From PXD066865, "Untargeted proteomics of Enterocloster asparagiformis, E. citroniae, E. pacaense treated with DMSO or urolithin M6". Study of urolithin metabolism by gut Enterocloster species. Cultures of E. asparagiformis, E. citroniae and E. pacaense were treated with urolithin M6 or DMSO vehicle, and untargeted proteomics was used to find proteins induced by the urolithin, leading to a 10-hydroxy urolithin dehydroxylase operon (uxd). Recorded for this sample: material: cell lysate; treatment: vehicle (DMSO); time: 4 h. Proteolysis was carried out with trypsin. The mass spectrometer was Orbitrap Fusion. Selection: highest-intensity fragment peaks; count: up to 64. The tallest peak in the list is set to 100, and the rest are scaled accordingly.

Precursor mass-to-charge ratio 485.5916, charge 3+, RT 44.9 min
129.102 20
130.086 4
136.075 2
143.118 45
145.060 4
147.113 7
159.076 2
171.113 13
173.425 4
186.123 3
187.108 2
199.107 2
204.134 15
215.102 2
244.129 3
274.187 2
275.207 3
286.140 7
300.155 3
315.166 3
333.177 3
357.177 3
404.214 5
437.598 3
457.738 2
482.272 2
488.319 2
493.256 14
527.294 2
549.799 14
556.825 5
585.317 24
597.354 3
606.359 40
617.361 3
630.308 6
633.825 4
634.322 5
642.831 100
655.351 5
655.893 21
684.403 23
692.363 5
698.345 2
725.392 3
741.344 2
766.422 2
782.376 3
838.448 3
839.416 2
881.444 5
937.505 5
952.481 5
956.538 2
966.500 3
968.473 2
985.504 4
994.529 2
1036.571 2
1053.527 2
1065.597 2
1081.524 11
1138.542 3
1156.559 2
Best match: AVDAIARQPEAEGK
How sure: very high
Modified residues: none | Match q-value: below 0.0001 | Protein: ATP synthase subunit c (atpE, C0DBL6) | Position in protein: 30-43
Explained peaks: y1-H2O (129.102), y1-NH3 (130.086), a2 (143.118), y1 (147.113), b2 (171.113), y2-H2O (186.123), y2-NH3 (187.108), y2 (204.134), internal VD (215.102), b3 (286.140), internal DAI (300.155), y3-H2O (315.166), y3 (333.177), b4 (357.177), y4 (404.214), y8++ (457.738), y9++ (493.256), y10++ (549.799), y11++ (585.317), y6 (630.308), y12-H2O++ (633.825), y12-NH3++ (634.322), y12++ (642.831), y13++ (692.363), y7-NH3 (741.344), y9-NH3 (968.473), y9 (985.504)
Probably co-isolated: SGVVRPEIENVKK, 3+, precursor 485.62. Ions: b2 (145.060), b3 (244.129), y2 (275.207), y4 (488.319), y5 (617.361), b7 (725.392), y8 (956.538)